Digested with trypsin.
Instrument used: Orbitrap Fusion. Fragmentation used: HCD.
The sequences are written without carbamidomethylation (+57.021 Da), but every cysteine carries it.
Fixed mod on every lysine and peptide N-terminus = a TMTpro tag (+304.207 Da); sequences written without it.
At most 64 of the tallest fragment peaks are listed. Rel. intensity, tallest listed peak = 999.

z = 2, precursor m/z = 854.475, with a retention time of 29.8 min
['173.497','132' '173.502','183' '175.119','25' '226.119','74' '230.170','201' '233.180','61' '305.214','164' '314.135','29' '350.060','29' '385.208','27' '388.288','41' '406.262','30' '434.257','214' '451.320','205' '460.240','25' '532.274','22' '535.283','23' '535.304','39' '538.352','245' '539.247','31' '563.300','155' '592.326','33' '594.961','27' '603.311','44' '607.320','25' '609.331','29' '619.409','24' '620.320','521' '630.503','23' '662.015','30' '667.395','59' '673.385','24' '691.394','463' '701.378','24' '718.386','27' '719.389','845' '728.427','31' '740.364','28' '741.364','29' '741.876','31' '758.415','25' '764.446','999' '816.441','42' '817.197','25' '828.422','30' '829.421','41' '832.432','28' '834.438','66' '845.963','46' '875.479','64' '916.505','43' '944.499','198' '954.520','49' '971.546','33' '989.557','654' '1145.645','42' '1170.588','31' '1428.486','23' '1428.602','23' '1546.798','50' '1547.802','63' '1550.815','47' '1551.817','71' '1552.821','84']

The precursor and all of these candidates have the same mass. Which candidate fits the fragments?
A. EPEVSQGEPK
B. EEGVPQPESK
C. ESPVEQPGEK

B = EEGVPQPESK. Looking at matched b and y ions, we get 2 for A, 13 for B and 2 for C.

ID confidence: almost certain
Annotation:
int(PQ)	226.119
intact tag	305.214
int(PES)	314.135
a1	406.262
b1	434.257
y1	451.320
a2	535.304
y2	538.352
int(PQPES)	539.247
b2	563.300
a3	592.326
b3	620.320
y3	667.395
a4	691.394
b4-18	701.378
b4	719.389
y4	764.446
b5	816.441
p-17(2+)	845.963
y5-17	875.479
a6	916.505
b6	944.499
y6-18	971.546
y6	989.557
y8	1145.645
b8	1170.588